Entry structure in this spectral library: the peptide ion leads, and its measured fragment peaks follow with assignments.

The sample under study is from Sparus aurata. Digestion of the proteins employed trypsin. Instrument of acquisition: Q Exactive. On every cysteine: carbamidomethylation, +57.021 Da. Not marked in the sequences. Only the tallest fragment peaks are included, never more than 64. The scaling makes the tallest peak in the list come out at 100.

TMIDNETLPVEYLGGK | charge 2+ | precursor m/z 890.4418
129.102; 35 = y(1)-H2O
130.065; 12
157.097; 33
169.425; 11
175.035; 13
196.650; 11
204.134; 13 = y(2)
205.100; 68 = a(2)
233.095; 50 = b(2)
249.123; 12
261.156; 22 = y(3)
274.539; 10
276.172; 10
289.136; 11
301.327; 10
327.129; 12
333.588; 13
374.238; 22 = y(4)
442.248; 15
451.198; 13
537.302; 26 = y(5)
548.403; 12
666.346; 21 = y(6)
786.242; 17
862.464; 100 = y(8)
975.556; 28 = y(9)
1076.596; 36 = y(10)
Probability correct: 0.99

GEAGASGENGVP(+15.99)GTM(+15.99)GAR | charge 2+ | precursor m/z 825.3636
128.778; 2
145.060; 2 = int. SG
159.076; 3 = a(2)
171.076; 3 = int. P(+15.99)G
175.119; 4 = y(1)
177.787; 2
180.410; 2
187.072; 4 = b(2)
188.025; 2
188.369; 2
196.552; 4
200.103; 2 = int. AGA
212.103; 2
213.087; 4
216.097; 3 = int. GAS
258.108; 5 = b(3)
303.177; 3 = y(3)
311.134; 3
315.129; 4 = b(4)
347.151; 3
371.156; 3
382.173; 3
386.166; 4 = b(5)
399.879; 2
442.247; 4
455.188; 5 = b(6)-H2O
473.198; 4 = b(6)
515.449; 2
608.280; 4 = y(6)
657.331; 48 = y(7)-CH4SO
721.330; 100 = y(7)
813.424; 7 = y(9)-CH4SO
820.397; 3 = y(8)
863.928; 3
877.420; 13 = y(9)
886.457; 3
911.383; 4 = b(11)-H2O
912.381; 5
927.464; 10 = y(10)-CH4SO
933.525; 3
970.308; 3
981.893; 3
991.461; 14 = y(10)
1056.510; 3 = y(11)-CH4SO
1113.528; 11 = y(12)-CH4SO
1120.501; 3 = y(11)
1177.528; 9 = y(12)
1200.563; 10 = y(13)-CH4SO
1264.563; 10 = y(13)
1270.815; 3
1607.401; 3
Probability correct: 0.90